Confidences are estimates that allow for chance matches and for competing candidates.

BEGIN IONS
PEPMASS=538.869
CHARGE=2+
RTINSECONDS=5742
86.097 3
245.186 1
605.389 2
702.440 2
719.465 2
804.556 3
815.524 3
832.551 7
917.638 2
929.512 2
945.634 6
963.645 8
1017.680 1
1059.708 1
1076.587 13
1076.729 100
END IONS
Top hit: RRVPLPLLL
Estimated confidence: 80%
Next best: RLKAIHLLL 5%
The evidence is split between these peptides.
Neutral mass: 1075.723 Da
What each peak is (top candidate): [(86.097, "imm(L/I)"), (245.186, "y2"), (605.389, "b5-NH3"), (702.440, "b6-NH3"), (719.465, "b6"), (804.556, "a7"), (815.524, "b7-NH3"), (832.551, "b7"), (917.638, "a8"), (945.634, "b8"), (1076.729, "precursor")]

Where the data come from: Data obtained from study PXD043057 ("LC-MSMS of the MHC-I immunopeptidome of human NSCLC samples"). Source species: Homo sapiens. Conditions of this sample: material: lung tumor tissue; clinical group: non-small cell lung carcinoma; extract: MHC class I immunoprecipitation (W6/32), eluted peptides. Digestion protocol: none (no protease). Note that the instrument was orbitrap.